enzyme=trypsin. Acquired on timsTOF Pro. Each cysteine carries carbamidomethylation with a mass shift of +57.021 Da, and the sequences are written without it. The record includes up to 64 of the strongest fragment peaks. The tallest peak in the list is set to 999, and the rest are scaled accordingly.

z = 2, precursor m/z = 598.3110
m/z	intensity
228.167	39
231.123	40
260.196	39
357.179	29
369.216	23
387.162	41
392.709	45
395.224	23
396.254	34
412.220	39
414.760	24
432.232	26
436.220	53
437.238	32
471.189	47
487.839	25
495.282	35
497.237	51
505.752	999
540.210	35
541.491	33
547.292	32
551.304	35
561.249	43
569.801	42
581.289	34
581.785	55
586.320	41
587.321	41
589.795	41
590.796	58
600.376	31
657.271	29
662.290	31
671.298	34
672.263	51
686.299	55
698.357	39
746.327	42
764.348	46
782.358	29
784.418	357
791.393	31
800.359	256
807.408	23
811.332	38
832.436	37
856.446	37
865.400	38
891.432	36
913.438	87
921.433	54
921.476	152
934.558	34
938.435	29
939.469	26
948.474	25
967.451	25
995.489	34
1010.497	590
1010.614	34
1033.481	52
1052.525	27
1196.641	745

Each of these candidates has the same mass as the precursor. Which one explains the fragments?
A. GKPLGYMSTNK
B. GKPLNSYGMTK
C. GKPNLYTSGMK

Choice B, GKPLNSYGMTK.

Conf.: 99%
Annotated peaks: b4 at 396.254, int PLNS at 412.220, y4 at 436.220, y9-NH3++ at 497.237, y9++ at 505.752, y10++ at 569.801, precursor-NH3++ at 589.795, y7-H2O at 782.358, y7 at 800.359, y8 at 913.438, b9 at 948.474, y9 at 1010.497